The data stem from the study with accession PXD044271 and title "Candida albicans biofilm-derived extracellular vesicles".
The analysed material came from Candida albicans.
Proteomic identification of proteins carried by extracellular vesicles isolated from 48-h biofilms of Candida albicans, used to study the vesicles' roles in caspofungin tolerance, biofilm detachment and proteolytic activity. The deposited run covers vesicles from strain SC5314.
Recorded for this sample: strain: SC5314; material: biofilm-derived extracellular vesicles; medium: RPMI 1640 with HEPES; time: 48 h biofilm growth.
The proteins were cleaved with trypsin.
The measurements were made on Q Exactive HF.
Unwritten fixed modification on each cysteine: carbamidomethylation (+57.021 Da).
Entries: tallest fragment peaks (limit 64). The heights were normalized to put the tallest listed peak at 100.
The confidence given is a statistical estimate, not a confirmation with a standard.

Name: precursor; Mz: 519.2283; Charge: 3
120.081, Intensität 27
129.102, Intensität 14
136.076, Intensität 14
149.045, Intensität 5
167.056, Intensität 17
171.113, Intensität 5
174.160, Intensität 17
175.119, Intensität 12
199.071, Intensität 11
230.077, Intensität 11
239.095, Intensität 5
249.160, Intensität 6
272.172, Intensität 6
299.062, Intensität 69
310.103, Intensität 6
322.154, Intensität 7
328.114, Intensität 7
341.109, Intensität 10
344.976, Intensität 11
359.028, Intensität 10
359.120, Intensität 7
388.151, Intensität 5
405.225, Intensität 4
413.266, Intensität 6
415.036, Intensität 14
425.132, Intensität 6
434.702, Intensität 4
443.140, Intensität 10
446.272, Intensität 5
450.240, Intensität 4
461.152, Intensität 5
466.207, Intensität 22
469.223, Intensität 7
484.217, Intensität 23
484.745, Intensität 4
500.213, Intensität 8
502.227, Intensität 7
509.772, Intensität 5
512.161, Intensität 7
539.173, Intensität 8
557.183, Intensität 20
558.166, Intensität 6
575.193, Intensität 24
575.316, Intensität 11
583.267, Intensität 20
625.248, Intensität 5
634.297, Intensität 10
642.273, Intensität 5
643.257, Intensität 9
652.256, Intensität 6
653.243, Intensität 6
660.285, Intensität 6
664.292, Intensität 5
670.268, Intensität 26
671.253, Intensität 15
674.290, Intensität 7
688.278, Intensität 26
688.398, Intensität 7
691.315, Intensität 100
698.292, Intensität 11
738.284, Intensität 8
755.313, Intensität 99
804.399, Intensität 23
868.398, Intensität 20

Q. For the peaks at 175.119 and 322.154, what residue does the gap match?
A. Spacing 147.035 -> methionine (M) with oxidation, residue mass 147.035.

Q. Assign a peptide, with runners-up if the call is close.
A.
1) ESEDNILGDNFM[+15.9949]R, probability 99%

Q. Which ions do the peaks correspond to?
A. y1 175.12, y2 322.15, y3 469.22, y4 583.27, y5 698.29, y6 755.31, y7 868.40, y7^2 434.70, b4 461.15, b5 575.19, b6 688.28, y3-CH4SO 405.23, y5-CH4SO 634.30, y6-CH4SO 691.32, y6-NH3 738.28, y7-CH4SO 804.40, b2-H2O 199.07, b3-H2O 328.11, b4-H2O 443.14, b5-H2O 557.18, b5-NH3 558.17, b6-H2O 670.27, b6-NH3 671.25, a6 660.29, internal-LG 171.11, internal-DN 230.08, internal-EDN-H2O 341.11, internal-EDN 359.12, Imm-F 120.08

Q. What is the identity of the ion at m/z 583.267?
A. m/z 583.267 = y4; the last 4 residues (NFMR), charge 1+.